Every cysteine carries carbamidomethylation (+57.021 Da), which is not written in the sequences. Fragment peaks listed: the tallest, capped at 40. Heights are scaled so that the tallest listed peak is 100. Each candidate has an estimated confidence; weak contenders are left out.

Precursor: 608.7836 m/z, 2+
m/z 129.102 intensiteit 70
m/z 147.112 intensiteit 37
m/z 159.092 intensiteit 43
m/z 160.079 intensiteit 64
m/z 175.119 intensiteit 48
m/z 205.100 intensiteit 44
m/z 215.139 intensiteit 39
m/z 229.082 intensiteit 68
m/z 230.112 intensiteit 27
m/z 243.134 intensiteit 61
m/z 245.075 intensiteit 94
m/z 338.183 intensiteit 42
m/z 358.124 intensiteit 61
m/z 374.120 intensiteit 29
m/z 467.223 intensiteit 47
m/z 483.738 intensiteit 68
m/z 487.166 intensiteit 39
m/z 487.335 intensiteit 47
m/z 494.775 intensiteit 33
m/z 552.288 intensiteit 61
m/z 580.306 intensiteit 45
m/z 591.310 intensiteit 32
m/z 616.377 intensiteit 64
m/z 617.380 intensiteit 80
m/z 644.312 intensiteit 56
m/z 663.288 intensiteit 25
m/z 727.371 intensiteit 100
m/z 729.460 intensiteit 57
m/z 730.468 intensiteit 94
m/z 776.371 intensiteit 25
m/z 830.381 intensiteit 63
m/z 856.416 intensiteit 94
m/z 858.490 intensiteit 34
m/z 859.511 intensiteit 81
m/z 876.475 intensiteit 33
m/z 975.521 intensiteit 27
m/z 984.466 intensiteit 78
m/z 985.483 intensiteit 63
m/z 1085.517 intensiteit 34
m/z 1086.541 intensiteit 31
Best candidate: MTQEFLEYR, almost certain, 99%
Modifications: none | Cleavages seen: 8 of 8 | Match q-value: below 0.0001 | Neutral mass: 1215.553 Da
Fragment ions:
m/z 129.102 intensiteit 70 (unknown)
m/z 147.112 intensiteit 37 (unknown)
m/z 159.092 intensiteit 43 (unknown)
m/z 160.079 intensiteit 64 (unknown)
m/z 175.119 intensiteit 48 (y1)
m/z 205.100 intensiteit 44 (a2)
m/z 215.139 intensiteit 39 (unknown)
m/z 229.082 intensiteit 68 (unknown)
m/z 230.112 intensiteit 27 (unknown)
m/z 243.134 intensiteit 61 (unknown)
m/z 245.075 intensiteit 94 (unknown)
m/z 338.183 intensiteit 42 (y2)
m/z 358.124 intensiteit 61 (unknown)
m/z 374.120 intensiteit 29 (unknown)
m/z 467.223 intensiteit 47 (y3)
m/z 483.738 intensiteit 68 (y7-H2O(2+))
m/z 487.166 intensiteit 39 (unknown)
m/z 487.335 intensiteit 47 (unknown)
m/z 494.775 intensiteit 33 (unknown)
m/z 552.288 intensiteit 61 (unknown)
m/z 580.306 intensiteit 45 (y4)
m/z 591.310 intensiteit 32 (unknown)
m/z 616.377 intensiteit 64 (unknown)
m/z 617.380 intensiteit 80 (unknown)
m/z 644.312 intensiteit 56 (unknown)
m/z 663.288 intensiteit 25 (unknown)
m/z 727.371 intensiteit 100 (y5)
m/z 729.460 intensiteit 57 (unknown)
m/z 730.468 intensiteit 94 (unknown)
m/z 776.371 intensiteit 25 (unknown)
m/z 830.381 intensiteit 63 (unknown)
m/z 856.416 intensiteit 94 (y6)
m/z 858.490 intensiteit 34 (unknown)
m/z 859.511 intensiteit 81 (unknown)
m/z 876.475 intensiteit 33 (unknown)
m/z 975.521 intensiteit 27 (unknown)
m/z 984.466 intensiteit 78 (y7)
m/z 985.483 intensiteit 63 (unknown)
m/z 1085.517 intensiteit 34 (y8)
m/z 1086.541 intensiteit 31 (unknown)

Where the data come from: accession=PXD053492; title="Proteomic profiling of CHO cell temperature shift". Origin (species): Cricetulus griseus. Proteins were proteolysed with trypsin. Data were collected with HCD fragmentation on Orbitrap Eclipse.